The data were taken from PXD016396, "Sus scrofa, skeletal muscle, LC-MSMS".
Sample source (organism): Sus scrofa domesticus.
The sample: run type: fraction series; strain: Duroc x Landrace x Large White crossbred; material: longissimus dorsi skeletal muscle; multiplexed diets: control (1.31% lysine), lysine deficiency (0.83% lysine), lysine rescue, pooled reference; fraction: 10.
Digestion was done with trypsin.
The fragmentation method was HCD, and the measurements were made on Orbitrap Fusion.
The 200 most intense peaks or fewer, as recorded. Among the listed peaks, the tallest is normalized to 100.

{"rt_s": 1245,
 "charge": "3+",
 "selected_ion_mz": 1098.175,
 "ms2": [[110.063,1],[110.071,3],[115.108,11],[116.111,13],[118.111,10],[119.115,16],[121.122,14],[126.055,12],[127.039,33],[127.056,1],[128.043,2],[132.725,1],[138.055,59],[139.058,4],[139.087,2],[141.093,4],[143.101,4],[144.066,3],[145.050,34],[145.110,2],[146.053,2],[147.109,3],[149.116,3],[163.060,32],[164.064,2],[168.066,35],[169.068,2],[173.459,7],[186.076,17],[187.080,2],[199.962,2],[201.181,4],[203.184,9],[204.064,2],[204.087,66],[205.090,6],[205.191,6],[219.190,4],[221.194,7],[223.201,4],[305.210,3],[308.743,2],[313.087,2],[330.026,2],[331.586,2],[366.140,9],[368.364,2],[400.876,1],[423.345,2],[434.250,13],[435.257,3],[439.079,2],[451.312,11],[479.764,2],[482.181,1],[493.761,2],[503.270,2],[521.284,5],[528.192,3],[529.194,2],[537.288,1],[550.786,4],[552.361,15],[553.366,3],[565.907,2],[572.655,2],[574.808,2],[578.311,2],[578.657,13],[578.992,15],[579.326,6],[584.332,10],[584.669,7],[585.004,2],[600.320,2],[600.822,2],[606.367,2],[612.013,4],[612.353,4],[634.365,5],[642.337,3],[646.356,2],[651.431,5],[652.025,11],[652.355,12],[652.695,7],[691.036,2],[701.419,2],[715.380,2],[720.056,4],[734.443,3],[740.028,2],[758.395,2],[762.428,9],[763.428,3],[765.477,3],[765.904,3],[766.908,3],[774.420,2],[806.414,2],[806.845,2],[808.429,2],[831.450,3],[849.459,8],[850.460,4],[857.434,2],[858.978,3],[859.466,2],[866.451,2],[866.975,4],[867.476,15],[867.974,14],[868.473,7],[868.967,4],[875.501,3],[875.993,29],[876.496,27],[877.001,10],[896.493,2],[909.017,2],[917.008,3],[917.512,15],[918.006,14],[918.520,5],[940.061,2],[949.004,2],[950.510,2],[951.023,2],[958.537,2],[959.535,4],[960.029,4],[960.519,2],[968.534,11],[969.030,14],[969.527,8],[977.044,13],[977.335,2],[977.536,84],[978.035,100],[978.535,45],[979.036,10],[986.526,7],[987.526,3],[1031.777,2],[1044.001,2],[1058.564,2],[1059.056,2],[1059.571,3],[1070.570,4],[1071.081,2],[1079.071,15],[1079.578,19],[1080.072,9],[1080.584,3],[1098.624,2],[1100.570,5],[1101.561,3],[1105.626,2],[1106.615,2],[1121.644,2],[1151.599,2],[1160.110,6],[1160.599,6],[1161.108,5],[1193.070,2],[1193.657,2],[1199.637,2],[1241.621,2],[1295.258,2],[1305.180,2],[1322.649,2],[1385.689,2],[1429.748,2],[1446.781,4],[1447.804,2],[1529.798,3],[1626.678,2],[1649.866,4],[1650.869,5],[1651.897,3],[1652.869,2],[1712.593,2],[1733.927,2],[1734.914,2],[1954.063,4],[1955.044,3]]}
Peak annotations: 110.071 immonium H; 115.108 tag reporter; 116.111 tag reporter; 118.111 tag reporter; 119.115 tag reporter; 121.122 tag reporter; 138.055 HexNAc fragment oxonium; 139.058 HexNAc fragment oxonium isotope; 144.066 HexNAc fragment oxonium; 168.066 HexNAc-2H2O oxonium; 169.068 HexNAc-2H2O oxonium isotope; 186.076 HexNAc-H2O oxonium; 187.080 HexNAc-H2O oxonium isotope; 204.087 HexNAc oxonium; 205.090 HexNAc oxonium isotope; 305.210 cleaved tag; 366.140 HexHexNAc oxonium; 434.250 b1; 435.257 b1 isotope; 451.312 y1; 493.761 b6²⁺; 503.270 b2-H2O; 521.284 b2; 528.192 Hex2HexNAc oxonium; 529.194 Hex2HexNAc oxonium isotope; 550.786 b7²⁺; 552.361 y2; 553.366 y2 isotope; 584.332 Y0³⁺; 584.669 Y0³⁺ isotope; 585.004 Y0³⁺ 2nd isotope; 600.320 b8²⁺; 600.822 b8²⁺ isotope; 606.367 a3; 634.365 b3; 642.337 b9-NH3²⁺; 651.431 y3; 652.025 Y1³⁺; 652.355 Y1³⁺ isotope; 652.695 Y1³⁺ 2nd isotope; 762.428 b4; 763.428 b4 isotope; 765.477 y4; 831.450 b5-H2O; 849.459 b5; 850.460 b5 isotope; 875.993 Y0²⁺; 876.496 Y0²⁺ isotope; 877.001 Y0²⁺ 2nd isotope; 977.536 Y1²⁺; 978.035 Y1²⁺ isotope; 978.535 Y1²⁺ 2nd isotope; 979.036 Y1²⁺ 3rd isotope; 986.526 b6; 987.526 b6 isotope; 1079.071 Y2²⁺; 1079.578 Y2²⁺ isotope; 1080.072 Y2²⁺ 2nd isotope; 1100.570 b7; 1160.110 Y3²⁺; 1199.637 b8; 1954.063 Y1
Proposed sequence: (itraq8)-ESLQSHN(HexNAc2Hex7)VTK(itraq8) isolated at M+1, 0.90
Molecular formula: C119[13C]14H223N23[15N]2O69
Protein: Triadin (TRDN, A0A4X1TLS9)
Location: 640-649
Species: Sus scrofa